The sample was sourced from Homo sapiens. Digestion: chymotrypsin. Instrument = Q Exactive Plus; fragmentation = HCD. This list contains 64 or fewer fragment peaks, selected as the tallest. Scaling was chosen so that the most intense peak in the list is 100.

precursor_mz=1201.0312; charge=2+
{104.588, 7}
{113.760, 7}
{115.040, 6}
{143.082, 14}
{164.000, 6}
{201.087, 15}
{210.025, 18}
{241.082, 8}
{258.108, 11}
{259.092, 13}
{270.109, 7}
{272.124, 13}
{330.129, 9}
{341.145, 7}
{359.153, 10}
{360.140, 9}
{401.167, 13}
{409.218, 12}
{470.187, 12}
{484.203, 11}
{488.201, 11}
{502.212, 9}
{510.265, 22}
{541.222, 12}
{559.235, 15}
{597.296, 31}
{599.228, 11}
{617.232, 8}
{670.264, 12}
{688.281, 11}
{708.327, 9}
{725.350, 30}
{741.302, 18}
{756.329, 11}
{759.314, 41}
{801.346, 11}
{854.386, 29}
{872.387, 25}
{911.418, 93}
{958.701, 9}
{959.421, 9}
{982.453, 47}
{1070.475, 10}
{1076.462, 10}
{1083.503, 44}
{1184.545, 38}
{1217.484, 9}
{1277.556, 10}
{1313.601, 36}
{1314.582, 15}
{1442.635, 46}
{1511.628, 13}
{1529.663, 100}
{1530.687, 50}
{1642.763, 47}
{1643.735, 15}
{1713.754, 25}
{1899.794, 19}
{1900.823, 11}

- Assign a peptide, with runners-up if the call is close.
  AAEETGEALSEETTAGEQSTRSF 0.99

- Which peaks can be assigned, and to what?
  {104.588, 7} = unknown
{113.760, 7} = unknown
{115.040, 6} = unknown
{143.082, 14} = b2
{164.000, 6} = unknown
{201.087, 15} = int. AE
{210.025, 18} = unknown
{241.082, 8} = int. EE-H2O
{258.108, 11} = int. EQ
{259.092, 13} = int. EE
{270.109, 7} = unknown
{272.124, 13} = b3
{330.129, 9} = int. AEE
{341.145, 7} = unknown
{359.153, 10} = int. TGEA
{360.140, 9} = int. EET
{401.167, 13} = b4
{409.218, 12} = y3
{470.187, 12} = unknown
{484.203, 11} = b5-H2O
{488.201, 11} = unknown
{502.212, 9} = b5
{510.265, 22} = y4
{541.222, 12} = b6-H2O
{559.235, 15} = b6
{597.296, 31} = y5
{599.228, 11} = unknown
{617.232, 8} = unknown
{670.264, 12} = b7-H2O
{688.281, 11} = b7
{708.327, 9} = y6-NH3
{725.350, 30} = y6
{741.302, 18} = b8-H2O
{756.329, 11} = y14-H2O 2+
{759.314, 41} = b8
{801.346, 11} = unknown
{854.386, 29} = y7
{872.387, 25} = b9
{911.418, 93} = y8
{958.701, 9} = unknown
{959.421, 9} = b10
{982.453, 47} = y9
{1070.475, 10} = b11-H2O
{1076.462, 10} = unknown
{1083.503, 44} = y10
{1184.545, 38} = y11
{1217.484, 9} = unknown
{1277.556, 10} = unknown
{1313.601, 36} = y12
{1314.582, 15} = unknown
{1442.635, 46} = y13
{1511.628, 13} = unknown
{1529.663, 100} = y14
{1530.687, 50} = unknown
{1642.763, 47} = y15
{1643.735, 15} = unknown
{1713.754, 25} = unknown
{1899.794, 19} = unknown
{1900.823, 11} = unknown

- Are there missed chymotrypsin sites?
  The count is 1, after L9.

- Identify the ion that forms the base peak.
  The peak at m/z 1529.663 is assigned to y14, which represents the last 14 residues (SEETTAGEQSTRSF), charge 1+.

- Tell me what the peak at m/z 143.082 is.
  The peak at m/z 143.082 comes from b2, that is, the first 2 residues (AA), charge 1+.

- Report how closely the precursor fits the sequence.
  The m/z should be 1201.0355 in theory, so the error is -3.6 ppm.